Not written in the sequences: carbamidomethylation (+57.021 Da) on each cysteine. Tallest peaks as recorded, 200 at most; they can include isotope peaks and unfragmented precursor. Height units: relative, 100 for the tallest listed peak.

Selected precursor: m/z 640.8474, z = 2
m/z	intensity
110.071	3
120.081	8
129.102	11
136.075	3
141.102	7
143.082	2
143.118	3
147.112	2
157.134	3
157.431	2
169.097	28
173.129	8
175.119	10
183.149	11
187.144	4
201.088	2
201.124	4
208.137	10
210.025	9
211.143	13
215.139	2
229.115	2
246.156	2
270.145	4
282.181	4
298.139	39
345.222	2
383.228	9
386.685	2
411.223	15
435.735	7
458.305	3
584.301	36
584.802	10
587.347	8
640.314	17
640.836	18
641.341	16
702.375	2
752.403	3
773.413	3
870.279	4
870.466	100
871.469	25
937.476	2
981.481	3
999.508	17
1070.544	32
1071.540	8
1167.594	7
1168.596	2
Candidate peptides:
1. IPAEPADELVAR, very strong
Modifications: none | Chemical formula: C56H93N15O19 | Calculated monoisotopic mass: 1279.6772 Da | Explained intensity: 74% | Backbone bonds with an ion: 11 of 11 | Protein's organism: Amycolatopsis mediterranei | Neutral mass: 1279.680 Da | Order not fixed by the main ion series: none
Ions assigned: 141.102 -> internal-PA-CO, 169.097 -> internal-PA, 175.119 -> y1, 183.149 -> a2, 201.088 -> internal-AE, 211.143 -> b2, 246.156 -> y2, 282.181 -> b3, 298.139 -> internal-PAE, 345.222 -> y3, 383.228 -> a4, 411.223 -> b4, 435.735 -> y8++, 458.305 -> y4, 584.301 -> y11++, 584.802 -> y11++ isotope, 587.347 -> y5, 702.375 -> y6, 773.413 -> y7, 870.466 -> y8, 871.469 -> y8 isotope, 999.508 -> y9, 1070.544 -> y10, 1071.540 -> y10 isotope, 1167.594 -> y11, 1168.596 -> y11 isotope

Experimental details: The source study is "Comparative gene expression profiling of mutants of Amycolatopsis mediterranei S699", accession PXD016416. The sample was sourced from Amycolatopsis mediterranei S699. Conditions of this sample: material: cells. The peptides come from proteins digested with trypsin. Spectra from Q Exactive.